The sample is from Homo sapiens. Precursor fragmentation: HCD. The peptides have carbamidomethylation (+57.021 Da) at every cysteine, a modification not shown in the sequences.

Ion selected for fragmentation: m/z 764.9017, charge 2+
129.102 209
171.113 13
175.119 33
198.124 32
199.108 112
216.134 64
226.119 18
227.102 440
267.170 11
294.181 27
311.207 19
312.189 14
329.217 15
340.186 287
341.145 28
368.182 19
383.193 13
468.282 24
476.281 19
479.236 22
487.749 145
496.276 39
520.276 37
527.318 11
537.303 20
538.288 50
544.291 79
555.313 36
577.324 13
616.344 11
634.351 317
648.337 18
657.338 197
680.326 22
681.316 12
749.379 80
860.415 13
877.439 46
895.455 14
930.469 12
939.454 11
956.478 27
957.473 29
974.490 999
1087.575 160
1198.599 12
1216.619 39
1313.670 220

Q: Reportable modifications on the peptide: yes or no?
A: The answer is no.

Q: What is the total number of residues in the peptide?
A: Length: 14 residues.

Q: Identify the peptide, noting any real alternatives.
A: SKPELPQDGTSTLR
Certainty: confident, 99%

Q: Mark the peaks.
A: y1 = 175.119, b2-H2O = 198.124, b2-NH3 = 199.108, b2 = 216.134, internal PQ = 226.119, internal PE = 227.102, internal PEL = 340.186, internal PQD = 341.145, internal KPEL = 468.282, y4 = 476.281, y9-NH3++ = 479.236, y9++ = 487.749, a5 = 527.318, b5-H2O = 537.303, b5-NH3 = 538.288, y10++ = 544.291, b5 = 555.313, y6-H2O = 616.344, y6 = 634.351, y12-H2O++ = 648.337, y12++ = 657.338, internal PELPQD = 680.326, y7 = 749.379, y8-NH3 = 860.415, y8 = 877.439, b8 = 895.455, y9-H2O = 956.478, y9 = 974.490, y10 = 1087.575, y11-H2O = 1198.599, y11 = 1216.619, y12 = 1313.670